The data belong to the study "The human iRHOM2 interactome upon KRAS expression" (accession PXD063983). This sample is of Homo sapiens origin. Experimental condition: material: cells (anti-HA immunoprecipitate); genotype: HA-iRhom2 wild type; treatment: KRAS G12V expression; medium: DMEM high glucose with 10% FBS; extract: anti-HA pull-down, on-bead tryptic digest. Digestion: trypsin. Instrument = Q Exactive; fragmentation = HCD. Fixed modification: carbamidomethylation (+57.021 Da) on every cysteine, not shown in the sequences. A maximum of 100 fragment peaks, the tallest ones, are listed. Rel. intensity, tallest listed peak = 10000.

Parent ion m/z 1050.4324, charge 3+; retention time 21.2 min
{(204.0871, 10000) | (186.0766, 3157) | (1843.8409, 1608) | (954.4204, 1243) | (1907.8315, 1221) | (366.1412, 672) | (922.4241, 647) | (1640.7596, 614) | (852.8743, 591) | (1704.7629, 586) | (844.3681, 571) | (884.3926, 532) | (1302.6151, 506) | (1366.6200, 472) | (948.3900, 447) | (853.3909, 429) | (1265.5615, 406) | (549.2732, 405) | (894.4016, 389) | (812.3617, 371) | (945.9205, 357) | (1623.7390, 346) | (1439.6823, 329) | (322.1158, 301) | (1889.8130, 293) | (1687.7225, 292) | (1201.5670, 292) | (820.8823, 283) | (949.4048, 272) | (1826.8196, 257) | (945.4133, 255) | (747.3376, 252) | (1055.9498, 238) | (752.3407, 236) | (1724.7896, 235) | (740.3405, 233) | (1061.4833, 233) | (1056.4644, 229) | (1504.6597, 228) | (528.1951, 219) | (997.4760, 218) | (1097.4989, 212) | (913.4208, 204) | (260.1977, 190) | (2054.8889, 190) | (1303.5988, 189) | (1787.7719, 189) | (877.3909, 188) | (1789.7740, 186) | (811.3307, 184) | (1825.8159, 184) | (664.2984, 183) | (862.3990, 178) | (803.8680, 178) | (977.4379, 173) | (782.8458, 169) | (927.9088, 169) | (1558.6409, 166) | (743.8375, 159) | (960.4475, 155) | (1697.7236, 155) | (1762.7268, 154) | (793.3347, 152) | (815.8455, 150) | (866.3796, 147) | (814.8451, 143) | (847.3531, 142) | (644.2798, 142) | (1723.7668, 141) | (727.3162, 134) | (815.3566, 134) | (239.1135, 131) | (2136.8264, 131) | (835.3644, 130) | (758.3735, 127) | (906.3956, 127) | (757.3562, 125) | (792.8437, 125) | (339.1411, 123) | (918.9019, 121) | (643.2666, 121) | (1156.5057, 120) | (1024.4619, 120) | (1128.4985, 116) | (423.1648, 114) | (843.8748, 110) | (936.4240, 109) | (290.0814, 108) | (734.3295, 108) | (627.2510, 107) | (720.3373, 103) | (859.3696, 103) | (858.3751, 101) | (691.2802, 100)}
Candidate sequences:
1. SNHTGFLHM[+15.9949]DCEIK with an N-glycan of about 1445 Da, composition not settled, 0.90
Observed mass: 3148.275 Da
Labelled peaks: 204.09 [HexNAc] | 186.08 [HexNAc-H2O] | 954.42 [Y1++] | 1907.83 [Y1] | 366.14 [HexHexNAc] | 852.87 [Y0++] | 1704.76 [Y0] | 884.39 [y7-CH4SO] | 1302.62 [y11-CH4SO] | 1366.62 [y11] | 948.39 [y7] | 1265.56 [y10] | 549.27 [y4] | 1439.68 [y12-CH4SO] | 322.12 [b3-NH3] | 1201.57 [y10-CH4SO] | 747.34 [y6-CH4SO] | 1055.95 [Y2++] | 752.34 [y12++] | 740.34 [b7-NH3] | 1061.48 [y8] | 528.20 [Hex2HexNAc] | 997.48 [y8-CH4SO] | 260.20 [y2] | 877.39 [b8-NH3] | 811.33 [y6] | 664.30 [y5] | 1558.64 [b13] | 743.84 [y12-NH3++] | 793.33 [y6-H2O] | 644.28 [b6] | 239.11 [internal HT] | 757.36 [b7] | 339.14 [b3] | 1156.51 [b10] | 1128.50 [a10] | 423.16 [b4-NH3] | 290.08 [internal CE] | 627.25 [b6-NH3] | 720.34 [y12-CH4SO++]